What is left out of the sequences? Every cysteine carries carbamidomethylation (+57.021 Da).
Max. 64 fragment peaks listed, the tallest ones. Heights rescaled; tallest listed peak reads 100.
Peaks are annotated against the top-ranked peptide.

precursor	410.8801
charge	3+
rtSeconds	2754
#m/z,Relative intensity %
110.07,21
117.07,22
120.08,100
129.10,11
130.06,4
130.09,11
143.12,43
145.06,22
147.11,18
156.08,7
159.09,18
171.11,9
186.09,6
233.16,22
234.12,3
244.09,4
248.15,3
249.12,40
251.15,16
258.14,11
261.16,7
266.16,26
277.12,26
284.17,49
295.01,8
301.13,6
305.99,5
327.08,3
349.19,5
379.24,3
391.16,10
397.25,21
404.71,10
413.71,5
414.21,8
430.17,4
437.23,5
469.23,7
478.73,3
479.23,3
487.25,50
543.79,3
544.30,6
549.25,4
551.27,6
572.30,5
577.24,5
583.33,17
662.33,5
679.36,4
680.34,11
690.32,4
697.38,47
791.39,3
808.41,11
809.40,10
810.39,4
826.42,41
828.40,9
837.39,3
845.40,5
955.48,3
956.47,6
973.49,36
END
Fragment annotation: y_1+ = 147.11; y_2+ = 284.17; y_3+ = 397.25; y_4+ = 583.33; y_5+ = 697.38; y_5++ = 349.19; y_6+ = 826.42; y_6++ = 413.71; y_7+ = 973.49; y_7++ = 487.25; y_8++ = 543.79; y_9++ = 572.30; b_2+ = 145.06; b_3+ = 258.14; y_1-H2O+ = 129.10; y_1-NH3+ = 130.09; y_2-H2O+ = 266.16; y_3-H2O+ = 379.24; y_6-H2O+ = 808.41; y_6-H2O++ = 404.71; y_7-H2O+ = 955.48; y_7-NH3++ = 478.73; a_2+ = 117.07; internal GI-CO = 143.12; internal GI = 171.11; internal IF-CO = 233.16; internal EN = 244.09; internal FE-CO = 249.12; internal LH = 251.15; internal IF = 261.16; internal FE = 277.12; internal NW = 301.13; internal FEN = 391.16; internal NWL = 414.21; internal ENW = 430.17; internal WLH = 437.23; internal NWLH = 551.27; internal FENW = 577.24; imm H = 110.07; imm F = 120.08; imm W = 159.09; y_7-NH3++ iso1 = 479.23
Top hit: SGIFENWLHK, 99%
Modifications: none | Chemical formula: C58H83N15O15 | Precursor mass error: -0.7 ppm | Matched intensity: 87% | Bonds covered: 9 of 9 | From protein: Endothelial lipase (LIPG, Q9Y5X9) | Measured neutral mass: 1229.618 Da | Stretches of unproven order: none

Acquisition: Material from Homo sapiens was analysed. Fragmentation mode: HCD.